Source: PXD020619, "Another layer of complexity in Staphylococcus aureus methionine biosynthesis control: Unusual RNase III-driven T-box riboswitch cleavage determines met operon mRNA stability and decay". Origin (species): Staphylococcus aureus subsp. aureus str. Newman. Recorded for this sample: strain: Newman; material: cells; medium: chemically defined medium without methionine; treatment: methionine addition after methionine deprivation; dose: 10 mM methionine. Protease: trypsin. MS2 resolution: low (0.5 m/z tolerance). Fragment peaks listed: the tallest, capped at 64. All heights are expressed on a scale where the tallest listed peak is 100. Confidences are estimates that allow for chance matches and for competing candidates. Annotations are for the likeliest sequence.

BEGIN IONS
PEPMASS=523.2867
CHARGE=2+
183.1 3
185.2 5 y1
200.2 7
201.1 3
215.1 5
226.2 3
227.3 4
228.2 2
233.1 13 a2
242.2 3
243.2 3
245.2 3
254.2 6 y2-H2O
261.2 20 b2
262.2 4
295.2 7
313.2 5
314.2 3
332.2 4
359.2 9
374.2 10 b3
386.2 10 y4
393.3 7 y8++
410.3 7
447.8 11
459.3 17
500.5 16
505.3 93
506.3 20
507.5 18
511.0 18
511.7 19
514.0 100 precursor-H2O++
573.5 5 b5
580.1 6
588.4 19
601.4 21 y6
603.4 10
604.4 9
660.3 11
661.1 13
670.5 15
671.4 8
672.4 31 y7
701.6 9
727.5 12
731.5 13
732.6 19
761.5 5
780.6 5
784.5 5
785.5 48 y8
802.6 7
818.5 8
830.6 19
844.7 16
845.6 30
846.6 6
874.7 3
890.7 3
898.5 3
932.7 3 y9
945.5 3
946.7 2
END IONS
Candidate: IFLAQSGGSR(+10) - 0.99
Mods: a heavy SILAC label on R10; Formula: C39[13C]6H74N10[15N]4O14; Calculated monoisotopic mass: 1044.5592 Da; Precursor error: -0.3 ppm; Explained intensity: 34%; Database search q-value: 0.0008; Precursor neutral mass: 1044.559 Da; Order not shown by the fragments: G7-S9